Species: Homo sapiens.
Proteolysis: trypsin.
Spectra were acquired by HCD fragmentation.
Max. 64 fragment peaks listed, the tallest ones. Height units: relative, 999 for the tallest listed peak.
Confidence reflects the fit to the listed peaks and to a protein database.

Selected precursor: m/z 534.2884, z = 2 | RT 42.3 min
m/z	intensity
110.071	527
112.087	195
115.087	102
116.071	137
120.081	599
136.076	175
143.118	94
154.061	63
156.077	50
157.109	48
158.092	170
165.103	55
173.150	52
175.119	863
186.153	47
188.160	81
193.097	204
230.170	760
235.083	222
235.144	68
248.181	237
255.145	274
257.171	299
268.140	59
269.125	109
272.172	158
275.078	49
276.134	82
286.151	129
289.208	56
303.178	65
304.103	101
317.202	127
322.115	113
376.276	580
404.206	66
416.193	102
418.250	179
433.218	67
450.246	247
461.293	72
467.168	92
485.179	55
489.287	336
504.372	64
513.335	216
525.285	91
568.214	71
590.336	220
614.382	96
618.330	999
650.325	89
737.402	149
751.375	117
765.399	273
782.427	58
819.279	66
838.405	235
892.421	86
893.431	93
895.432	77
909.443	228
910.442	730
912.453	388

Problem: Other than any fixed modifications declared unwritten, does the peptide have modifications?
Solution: Yes. On the peptide: a TMT 6/10/11-plex tag on the N-terminus.

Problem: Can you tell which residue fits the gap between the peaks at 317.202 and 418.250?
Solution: The separation is 101.048, consistent with threonine (T) at residue mass 101.048.

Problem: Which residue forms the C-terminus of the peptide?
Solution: The residue is arginine (R).

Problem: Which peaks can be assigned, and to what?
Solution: 112.087 imm(R-NH3), 120.081 imm(F), 157.109 y1-H2O+, 158.092 y1-NH3+, 175.119 y1+, 230.170 cleaved tag, 286.151 y2-NH3+, 289.208 a1+, 303.178 y2+, 317.202 b1+, 418.250 b2+, 433.218 y3-NH3+, 450.246 y3+, 461.293 a3+, 489.287 b3+, 525.285 p-H2O++, 590.336 a4+, 618.330 b4+, 650.325 y5+, 737.402 a5+, 751.375 y6+, 765.399 b5+

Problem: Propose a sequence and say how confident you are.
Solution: [+229.1629]-STAEFQR, probability 99%

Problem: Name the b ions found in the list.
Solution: b1, b2, b3, b4 and b5.

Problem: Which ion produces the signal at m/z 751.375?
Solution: m/z 751.375 represents y6+, namely the last 6 residues (TAEFQR), charge 1+.

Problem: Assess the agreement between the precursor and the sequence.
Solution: The theoretical m/z is 534.2878, which gives an error of +1.2 ppm.

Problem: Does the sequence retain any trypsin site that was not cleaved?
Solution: No.